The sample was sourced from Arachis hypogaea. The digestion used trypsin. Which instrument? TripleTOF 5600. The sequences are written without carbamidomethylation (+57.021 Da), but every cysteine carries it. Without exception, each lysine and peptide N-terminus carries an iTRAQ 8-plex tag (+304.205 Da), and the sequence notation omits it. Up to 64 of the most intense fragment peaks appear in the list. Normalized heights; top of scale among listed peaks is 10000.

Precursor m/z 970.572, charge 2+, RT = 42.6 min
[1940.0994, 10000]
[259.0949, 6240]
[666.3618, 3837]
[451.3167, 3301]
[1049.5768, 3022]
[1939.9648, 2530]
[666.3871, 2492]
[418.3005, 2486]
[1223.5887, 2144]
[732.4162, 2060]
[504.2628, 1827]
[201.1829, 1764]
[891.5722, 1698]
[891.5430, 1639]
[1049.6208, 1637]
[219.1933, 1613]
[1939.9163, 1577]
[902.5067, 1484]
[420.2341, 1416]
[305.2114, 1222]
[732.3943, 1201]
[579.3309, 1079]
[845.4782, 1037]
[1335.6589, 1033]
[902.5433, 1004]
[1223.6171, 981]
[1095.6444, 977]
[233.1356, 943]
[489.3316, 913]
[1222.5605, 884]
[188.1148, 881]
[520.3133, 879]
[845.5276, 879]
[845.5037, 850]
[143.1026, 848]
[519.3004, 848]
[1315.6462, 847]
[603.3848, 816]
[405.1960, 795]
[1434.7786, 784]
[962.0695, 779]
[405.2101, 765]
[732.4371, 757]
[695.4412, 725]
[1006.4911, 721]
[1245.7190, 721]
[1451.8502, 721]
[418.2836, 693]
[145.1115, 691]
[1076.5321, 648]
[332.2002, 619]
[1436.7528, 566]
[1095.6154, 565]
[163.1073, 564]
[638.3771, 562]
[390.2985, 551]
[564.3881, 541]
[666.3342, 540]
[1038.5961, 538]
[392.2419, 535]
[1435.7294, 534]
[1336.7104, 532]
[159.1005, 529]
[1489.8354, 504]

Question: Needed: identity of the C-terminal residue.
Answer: Lysine, K.

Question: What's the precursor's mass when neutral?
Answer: 1939.129 Da; that is (m/z − 1.00728) times 2.

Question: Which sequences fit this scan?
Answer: {"LANEIGFPVMIK": "confident"}

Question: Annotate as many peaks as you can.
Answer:
mz,ion
305.2114,intact tag
390.2985,a1
418.3005,b1
451.3167,y1
489.3316,b2
603.3848,b3
695.4412,y3
732.4162,b4
845.5037,b5
891.5722,y5
962.0695,precursor-NH3++
1049.5768,b7
1095.6444,y7
1245.7190,b9
1434.7786,y10-NH3
1451.8502,y10
1489.8354,b11

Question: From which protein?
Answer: biotin carboxylase (Ahy_A03g013369, A0A445DVB4), residues 314 to 325 (other genes whose proteins hold it: 7).

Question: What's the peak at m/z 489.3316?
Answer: At m/z 489.3316 the ion is b2, which denotes the first 2 residues (LA), charge 1+.